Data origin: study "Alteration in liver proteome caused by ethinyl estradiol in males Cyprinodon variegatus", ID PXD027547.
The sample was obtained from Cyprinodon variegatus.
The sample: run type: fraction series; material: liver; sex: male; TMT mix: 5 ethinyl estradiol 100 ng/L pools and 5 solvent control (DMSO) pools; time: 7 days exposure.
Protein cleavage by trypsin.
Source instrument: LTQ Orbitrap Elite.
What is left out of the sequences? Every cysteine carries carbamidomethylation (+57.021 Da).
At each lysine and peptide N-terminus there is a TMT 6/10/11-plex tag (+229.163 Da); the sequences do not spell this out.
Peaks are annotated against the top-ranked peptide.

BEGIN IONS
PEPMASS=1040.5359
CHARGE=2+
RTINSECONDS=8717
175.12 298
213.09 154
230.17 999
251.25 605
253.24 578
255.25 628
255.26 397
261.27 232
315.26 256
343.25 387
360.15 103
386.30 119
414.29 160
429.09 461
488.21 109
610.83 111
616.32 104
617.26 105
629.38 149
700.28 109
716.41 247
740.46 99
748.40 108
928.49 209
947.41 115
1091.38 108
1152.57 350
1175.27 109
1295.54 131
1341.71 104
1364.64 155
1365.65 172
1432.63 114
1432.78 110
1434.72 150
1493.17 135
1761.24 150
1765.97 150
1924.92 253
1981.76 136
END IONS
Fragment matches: {"230.17": "cleaved tag", "343.25": "b1", "1152.57": "y9", "175.12": "y1", "315.26": "a1", "716.41": "b5", "928.49": "b7", "1365.65": "y11 isotope", "414.29": "b2", "1364.64": "y11", "629.38": "b4", "386.30": "a2", "488.21": "int(PDFQ)", "748.40": "y6", "617.26": "int(PDFQE)", "360.15": "int(PDF)"}
Leading candidate: LANTSPDFQEMSLLER - 0.90
Molecular formula: C87[13C]4H147N22[15N]O30S
Calculated mass: 2079.0509 Da
Backbone bonds with an ion: 7 of 15
Species: Cyprinodon variegatus
Measured neutral mass: 2079.057 Da
Stretches of unproven order: N3-T4, P6-D7, F8-E10, M11-E15